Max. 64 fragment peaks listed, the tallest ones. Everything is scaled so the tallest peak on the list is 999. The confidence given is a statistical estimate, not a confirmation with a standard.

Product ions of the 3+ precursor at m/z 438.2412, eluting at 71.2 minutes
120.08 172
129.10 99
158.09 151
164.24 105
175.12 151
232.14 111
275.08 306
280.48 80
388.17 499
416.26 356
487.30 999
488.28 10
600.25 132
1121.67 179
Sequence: C[+57.0215]NLPDILAAIGR (confident, 99%)
Mods: carbamidomethylation on C1; Monoisotopic mass: 1311.6969 Da; Intensity explained: 81%; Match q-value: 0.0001
What each peak is:
ion	m/z
y5	487.30
b3	388.17
y4	416.26
b2	275.08
y1-NH3	158.09
y1	175.12
b5	600.25
y2	232.14

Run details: Conditions of this sample: material: cell pellet. enzyme=trypsin. Mass spectrometer used: Q Exactive.